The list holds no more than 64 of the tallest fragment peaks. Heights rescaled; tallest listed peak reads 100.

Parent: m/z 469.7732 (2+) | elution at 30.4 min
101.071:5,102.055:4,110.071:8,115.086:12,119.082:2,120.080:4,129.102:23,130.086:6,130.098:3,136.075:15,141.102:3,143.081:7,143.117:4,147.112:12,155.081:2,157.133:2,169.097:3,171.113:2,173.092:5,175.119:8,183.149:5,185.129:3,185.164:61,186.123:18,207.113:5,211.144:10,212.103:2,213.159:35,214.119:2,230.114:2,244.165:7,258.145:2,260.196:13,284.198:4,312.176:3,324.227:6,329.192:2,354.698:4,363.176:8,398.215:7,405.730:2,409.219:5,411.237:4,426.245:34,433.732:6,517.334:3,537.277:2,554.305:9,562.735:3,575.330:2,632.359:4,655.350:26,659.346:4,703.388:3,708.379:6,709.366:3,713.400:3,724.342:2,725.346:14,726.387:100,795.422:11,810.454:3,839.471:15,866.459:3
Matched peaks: 175.119 is y1, 329.192 is y3, 426.245 is y4, 554.305 is y5, 655.350 is y6, 726.387 is y7, 839.471 is y8, 213.159 is b2, 284.198 is b3, 409.219 is y4-17, 537.277 is y5-17, 708.379 is y7-18, 709.366 is y7-17, 411.237 is y8-18^2, 185.164 is a2, 155.081 is int. PG, 157.133 is int. LA-28, 173.092 is int. AT, 185.129 is int. LA, 212.103 is int. TQ-18, 230.114 is int. TQ, 101.071 is imm Q
Best hit: VLATQPGPR, probability 0.99
Theoretical neutral mass: 937.5345 Da
Error: -2.8 ppm
Intensity explained: 56%
Bond coverage: 7 of 8
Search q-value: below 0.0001
Order not shown by the fragments: G7-P8

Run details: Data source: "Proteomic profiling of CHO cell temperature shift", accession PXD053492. Taxon: Cricetulus griseus. Recorded for this sample: strain: CHO-K1 (monoclonal antibody producing); material: cells; medium: SFM-II; treatment: temperature shift to 31 °C. Proteins were digested with trypsin. Instrument: Orbitrap Eclipse (fragmentation by HCD).